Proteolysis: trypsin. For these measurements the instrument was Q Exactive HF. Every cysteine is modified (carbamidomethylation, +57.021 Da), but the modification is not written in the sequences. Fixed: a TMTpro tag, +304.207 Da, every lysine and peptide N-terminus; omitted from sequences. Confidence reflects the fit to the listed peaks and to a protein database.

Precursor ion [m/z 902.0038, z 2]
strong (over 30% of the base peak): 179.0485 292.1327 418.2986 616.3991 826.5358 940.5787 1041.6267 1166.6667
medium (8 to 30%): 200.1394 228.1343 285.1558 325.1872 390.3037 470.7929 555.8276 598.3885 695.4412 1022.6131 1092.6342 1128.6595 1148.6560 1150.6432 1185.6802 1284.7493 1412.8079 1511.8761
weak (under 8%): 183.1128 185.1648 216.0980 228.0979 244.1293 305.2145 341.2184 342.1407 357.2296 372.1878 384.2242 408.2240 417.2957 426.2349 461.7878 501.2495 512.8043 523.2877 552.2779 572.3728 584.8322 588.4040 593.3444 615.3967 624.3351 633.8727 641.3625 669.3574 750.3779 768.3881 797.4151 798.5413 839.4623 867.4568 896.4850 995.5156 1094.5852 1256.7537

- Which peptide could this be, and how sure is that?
  IPTPLNTSGVQVIC [0.99]

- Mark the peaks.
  [(179.05, "y1"), (200.14, "int(LN-CO)"), (216.10, "int(NT)"), (228.13, "int(LN)"), (244.13, "int(SGV)"), (285.16, "int(GVQ)"), (292.13, "y2"), (305.21, "cleaved tag"), (325.19, "int(PLN)"), (341.22, "int(QVI)"), (372.19, "int(SGVQ)"), (384.22, "int(GVQV)"), (390.30, "a1"), (418.30, "b1"), (426.23, "int(TPLN)"), (501.25, "y4-H2O"), (523.29, "int(PTPLN)"), (588.40, "a3"), (598.39, "b3-H2O"), (616.40, "b3"), (624.34, "int(PTPLNT)"), (695.44, "b4-H2O"), (798.54, "a5"), (826.54, "b5"), (940.58, "b6"), (1041.63, "b7"), (1128.66, "b8"), (1185.68, "b9"), (1256.75, "a10"), (1284.75, "b10"), (1412.81, "b11"), (1511.88, "b12")]

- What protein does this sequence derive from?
  AP-2 complex subunit mu (Ap2m1, P84092), residues 324 to 337.

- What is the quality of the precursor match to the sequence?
  Theoretical m/z = 902.0039, thus error = -0.1 ppm.

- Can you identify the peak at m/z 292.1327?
  m/z 292.1327, ion y2, the last 2 residues (IC), charge 1+.

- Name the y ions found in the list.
  y1 and y2.